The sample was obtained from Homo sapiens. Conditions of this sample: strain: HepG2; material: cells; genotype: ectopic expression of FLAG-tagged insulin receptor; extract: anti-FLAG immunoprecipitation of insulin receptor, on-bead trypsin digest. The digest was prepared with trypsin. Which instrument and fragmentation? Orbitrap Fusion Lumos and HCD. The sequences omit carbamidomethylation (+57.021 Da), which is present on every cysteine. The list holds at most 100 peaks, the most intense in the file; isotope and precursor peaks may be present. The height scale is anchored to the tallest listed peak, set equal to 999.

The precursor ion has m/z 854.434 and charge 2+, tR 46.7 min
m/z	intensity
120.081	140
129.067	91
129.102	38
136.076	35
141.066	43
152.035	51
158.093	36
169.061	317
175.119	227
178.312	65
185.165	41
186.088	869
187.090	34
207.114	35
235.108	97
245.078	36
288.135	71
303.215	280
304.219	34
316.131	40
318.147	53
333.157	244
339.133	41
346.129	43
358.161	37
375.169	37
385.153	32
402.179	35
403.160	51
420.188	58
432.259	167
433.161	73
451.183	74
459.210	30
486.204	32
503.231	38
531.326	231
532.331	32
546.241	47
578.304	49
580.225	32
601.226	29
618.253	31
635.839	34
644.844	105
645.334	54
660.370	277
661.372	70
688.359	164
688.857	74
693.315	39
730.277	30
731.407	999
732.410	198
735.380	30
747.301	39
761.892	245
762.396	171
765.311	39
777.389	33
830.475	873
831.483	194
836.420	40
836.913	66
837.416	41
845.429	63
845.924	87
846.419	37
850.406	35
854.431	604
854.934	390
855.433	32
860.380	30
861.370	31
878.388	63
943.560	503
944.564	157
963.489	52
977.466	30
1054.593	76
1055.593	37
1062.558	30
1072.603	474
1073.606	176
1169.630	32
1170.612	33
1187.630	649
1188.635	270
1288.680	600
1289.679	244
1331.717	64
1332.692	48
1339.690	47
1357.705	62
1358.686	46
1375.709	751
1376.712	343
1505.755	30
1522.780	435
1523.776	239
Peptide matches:
1. GQFSTDELVAEVEKR, 0.99
Monoisotopic mass: 1706.8475 Da
Intensity explained: 90%
Bond coverage: 13 of 14
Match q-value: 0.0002
Neutral mass: 1706.853 Da
Order taken from the database: G1-Q2
Matched peaks: 120.081 is Imm-F, 158.093 is a_2, 169.061 is b_2-NH3, 175.119 is y_1, 186.088 is b_2, 187.090 is b_2 isotope, 207.114 is internal FS-CO, 235.108 is internal FS, 245.078 is internal DE, 303.215 is y_2, 304.219 is y_2 isotope, 316.131 is b_3-NH3, 333.157 is b_3, 358.161 is internal DEL, 402.179 is b_4-H2O, 403.160 is b_4-NH3, 420.188 is b_4, 432.259 is y_3, 433.161 is internal STDE, 451.183 is internal FSTD, 459.210 is internal TDEL, 503.231 is b_5-H2O, 531.326 is y_4, 532.331 is y_4 isotope, 618.253 is b_6-H2O, 635.839 is y_11-H2O++, 644.844 is y_11++, 660.370 is y_5, 661.372 is y_5 isotope, 688.359 is y_12++, 688.857 is y_12++ isotope, 731.407 is y_6, 732.410 is y_6 isotope, 747.301 is b_7-H2O, 761.892 is y_13++, 762.396 is y_13++ isotope, 765.311 is b_7, 830.475 is y_7, 831.483 is y_7 isotope, 845.429 is p-H2O++, 845.924 is p-NH3++, 846.419 is p-NH3++ isotope, 854.431 is p++, 854.934 is p++ isotope, 855.433 is p++ 2nd isotope, 860.380 is b_8-H2O, 861.370 is b_8-NH3, 878.388 is b_8, 943.560 is y_8, 944.564 is y_8 isotope, 977.466 is b_9, 1054.593 is y_9-H2O, 1055.593 is y_9-H2O isotope, 1072.603 is y_9, 1073.606 is y_9 isotope, 1170.612 is y_10-NH3, 1187.630 is y_10, 1188.635 is y_10 isotope, 1288.680 is y_11, 1289.679 is y_11 isotope, 1357.705 is y_12-H2O, 1358.686 is y_12-NH3, 1375.709 is y_12, 1376.712 is y_12 isotope, 1505.755 is y_13-NH3, 1522.780 is y_13, 1523.776 is y_13 isotope